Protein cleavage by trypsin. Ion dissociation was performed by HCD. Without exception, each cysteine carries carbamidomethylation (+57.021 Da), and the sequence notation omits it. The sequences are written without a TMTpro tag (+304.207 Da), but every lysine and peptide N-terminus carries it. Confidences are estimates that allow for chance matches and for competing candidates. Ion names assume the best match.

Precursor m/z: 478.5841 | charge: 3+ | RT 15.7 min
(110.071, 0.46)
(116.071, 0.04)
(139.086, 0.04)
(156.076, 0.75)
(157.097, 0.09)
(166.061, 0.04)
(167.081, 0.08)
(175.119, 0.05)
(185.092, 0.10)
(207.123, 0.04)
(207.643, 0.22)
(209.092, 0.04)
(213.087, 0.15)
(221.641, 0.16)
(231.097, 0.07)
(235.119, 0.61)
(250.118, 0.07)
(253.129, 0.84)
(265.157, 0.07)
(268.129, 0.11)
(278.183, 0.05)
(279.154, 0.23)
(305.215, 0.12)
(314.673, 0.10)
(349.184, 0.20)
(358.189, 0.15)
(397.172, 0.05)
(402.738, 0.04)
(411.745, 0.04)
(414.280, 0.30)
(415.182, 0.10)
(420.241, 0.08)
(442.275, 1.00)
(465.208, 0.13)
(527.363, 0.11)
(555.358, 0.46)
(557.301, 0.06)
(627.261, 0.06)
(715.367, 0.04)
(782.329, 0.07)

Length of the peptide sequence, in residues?
Its length is 10 residues.

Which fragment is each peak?
- y1, 156.076
- y2, 253.129
- y4, 465.208
- y7, 782.329
- b1, 442.275
- b1(2+), 221.641
- b2, 555.358
- b2(2+), 278.183
- y2-H2O, 235.119
- b5-H2O(2+), 411.745
- a1, 414.280
- a2, 527.363
- internal-PS-CO, 157.097
- internal-PS-H2O, 167.081
- internal-PS, 185.092
- internal-PD, 213.087
- internal-TE, 231.097
- internal-PSTE, 415.182
- internal-PSTEPD, 627.261
- imm(H), 110.071
- tag ion, 305.215

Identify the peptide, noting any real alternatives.
HLPSTEPDPH
Conf.: 99%

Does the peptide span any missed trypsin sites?
None were missed.

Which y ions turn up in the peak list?
y1, y2, y4 and y7.

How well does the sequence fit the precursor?
From the calculated m/z, 478.5830, an error of +2.3 ppm follows.